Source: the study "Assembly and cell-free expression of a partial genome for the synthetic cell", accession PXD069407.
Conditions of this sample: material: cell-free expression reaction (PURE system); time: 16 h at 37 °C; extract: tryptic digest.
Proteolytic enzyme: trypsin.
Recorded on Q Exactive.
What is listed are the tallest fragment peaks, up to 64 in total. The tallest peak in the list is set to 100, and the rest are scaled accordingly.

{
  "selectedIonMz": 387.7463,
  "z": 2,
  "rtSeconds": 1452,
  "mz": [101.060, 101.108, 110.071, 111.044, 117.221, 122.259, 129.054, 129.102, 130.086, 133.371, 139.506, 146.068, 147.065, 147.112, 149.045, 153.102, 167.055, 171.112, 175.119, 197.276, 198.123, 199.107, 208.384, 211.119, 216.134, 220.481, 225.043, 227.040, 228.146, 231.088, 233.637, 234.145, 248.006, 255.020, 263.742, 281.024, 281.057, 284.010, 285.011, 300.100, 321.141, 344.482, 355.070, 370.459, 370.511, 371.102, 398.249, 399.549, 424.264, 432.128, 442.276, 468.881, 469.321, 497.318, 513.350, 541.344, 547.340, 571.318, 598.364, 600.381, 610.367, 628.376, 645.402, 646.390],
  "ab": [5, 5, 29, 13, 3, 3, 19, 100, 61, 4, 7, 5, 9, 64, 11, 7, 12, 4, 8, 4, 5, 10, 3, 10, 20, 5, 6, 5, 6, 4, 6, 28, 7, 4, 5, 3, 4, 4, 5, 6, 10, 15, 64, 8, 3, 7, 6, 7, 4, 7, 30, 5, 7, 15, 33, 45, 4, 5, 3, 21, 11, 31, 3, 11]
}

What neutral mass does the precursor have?
773.478 Da, i.e. (m/z − 1.00728) × 2.

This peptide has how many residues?
The peptide is 7 residues long.

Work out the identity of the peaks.
- 147.112: y1 +K
- 234.145: y2 +S
- 547.340: y5 +LTV
- 228.146: b2 +AR
- 442.276: b4 +LT
- 541.344: b5 +V
- 628.376: b6 +S
- 129.102: y1-H2O
- 130.086: y1-NH3
- 216.134: y2-H2O
- 211.119: b2-NH3
- 424.264: b4-H2O
- 610.367: b6-H2O
- 513.350: a5
- 600.381: a6
- 101.108: imm K

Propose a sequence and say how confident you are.
ARLTVSK [almost certain]